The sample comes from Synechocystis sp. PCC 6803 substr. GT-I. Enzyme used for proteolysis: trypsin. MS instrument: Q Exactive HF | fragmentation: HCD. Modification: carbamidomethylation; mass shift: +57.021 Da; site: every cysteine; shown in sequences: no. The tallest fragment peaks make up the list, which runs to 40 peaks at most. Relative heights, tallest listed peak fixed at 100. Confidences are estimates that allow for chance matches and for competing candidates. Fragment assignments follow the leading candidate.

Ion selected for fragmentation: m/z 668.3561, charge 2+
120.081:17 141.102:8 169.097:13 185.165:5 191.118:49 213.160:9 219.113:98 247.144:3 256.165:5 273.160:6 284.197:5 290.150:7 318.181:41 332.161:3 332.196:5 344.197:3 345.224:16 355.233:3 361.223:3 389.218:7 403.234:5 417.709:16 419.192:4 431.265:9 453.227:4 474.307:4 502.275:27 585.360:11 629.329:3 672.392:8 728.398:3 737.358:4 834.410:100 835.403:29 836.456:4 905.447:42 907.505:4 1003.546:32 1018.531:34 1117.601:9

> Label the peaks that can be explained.
345.224 y3 +IGR
737.358 y6 +NYD
834.410 y7 +P
417.709 y7²⁺
905.447 y8 +A
453.227 y8²⁺
1018.531 y9 +L
1117.601 y10 +V
219.113 b2 +AF
318.181 b3 +V
431.265 b4 +L
191.118 a2
141.102 int AP-CO
169.097 int AP
185.165 int VL-CO
213.160 int VL
247.144 int FV
284.197 int VLA
120.081 Imm-F

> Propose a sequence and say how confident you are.
AFVLAPNYDIGR
Match confidence: secure, 99%
Could also be: none in contention
Another precursor seems to contribute: AFLPAYSPIVEK [z=2] - b3 332.196, y5 585.360, y6 672.392, y9 1003.546